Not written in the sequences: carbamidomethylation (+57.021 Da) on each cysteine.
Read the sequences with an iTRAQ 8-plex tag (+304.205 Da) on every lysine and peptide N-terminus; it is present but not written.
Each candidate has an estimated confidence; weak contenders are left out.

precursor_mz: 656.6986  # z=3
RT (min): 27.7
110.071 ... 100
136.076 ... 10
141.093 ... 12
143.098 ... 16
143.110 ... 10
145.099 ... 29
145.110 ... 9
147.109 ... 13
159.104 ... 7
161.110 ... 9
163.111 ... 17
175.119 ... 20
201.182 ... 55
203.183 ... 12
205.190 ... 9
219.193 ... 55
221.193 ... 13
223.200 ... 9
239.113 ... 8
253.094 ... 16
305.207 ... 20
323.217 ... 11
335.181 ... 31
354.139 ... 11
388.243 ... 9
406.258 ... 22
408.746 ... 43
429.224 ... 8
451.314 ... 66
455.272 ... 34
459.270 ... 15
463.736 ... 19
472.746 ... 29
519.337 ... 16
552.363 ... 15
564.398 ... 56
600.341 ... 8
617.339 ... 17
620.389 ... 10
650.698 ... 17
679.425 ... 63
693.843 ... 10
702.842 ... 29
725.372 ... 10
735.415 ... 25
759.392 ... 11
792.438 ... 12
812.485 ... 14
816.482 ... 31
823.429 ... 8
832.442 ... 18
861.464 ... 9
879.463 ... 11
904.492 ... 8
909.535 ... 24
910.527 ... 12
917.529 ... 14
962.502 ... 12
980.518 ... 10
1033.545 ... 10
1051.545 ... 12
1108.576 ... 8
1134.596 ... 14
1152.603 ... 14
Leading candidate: TLTDGSTATHDLK
Match confidence: near certain
Mods: only the fixed ones; Chemical formula: C70[13C]14H142N22[15N]2O29; Precursor mass error: -2.3 ppm; Matched intensity: 53%; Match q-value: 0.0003; Source protein: Uncharacterized protein (C7M84_004030, A0A3R7SVL9); Protein's organism: Penaeus vannamei; Precursor neutral mass: 1967.074 Da
Marked peaks: 110.071 [immonium H]; 451.314 [y1]; 679.425 [y3]; 564.398 [y2]; 408.746 [y4^2+]; 816.482 [y4]; 702.842 [b11^2+]; 735.415 [b4]; 406.258 [b1]; 650.698 [parent-18^3+]; 617.339 [y9^2+]; 519.337 [b2]; 459.270 [y5^2+]; 1134.596 [b9-18]; 1152.603 [b9]; 917.529 [y5]; 792.438 [b5]; 1051.545 [b8]; 962.502 [b7-18]; 879.463 [b6]; 354.139 [int(THD)]; 759.392 [b12^2+]; 980.518 [b7]; 725.372 [y11^2+]; 1033.545 [b8-18]; 620.389 [b3]; 693.843 [b11-18^2+]; 861.464 [b6-18]; 239.113 [int(TH)]

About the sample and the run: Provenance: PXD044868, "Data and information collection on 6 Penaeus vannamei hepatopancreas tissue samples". Source species: Penaeus vannamei. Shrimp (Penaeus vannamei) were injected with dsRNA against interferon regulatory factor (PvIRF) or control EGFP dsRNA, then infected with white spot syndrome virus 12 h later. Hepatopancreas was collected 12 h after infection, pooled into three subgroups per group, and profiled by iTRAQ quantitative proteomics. The peptides result from digestion with trypsin. Spectrometer: Q Exactive HF.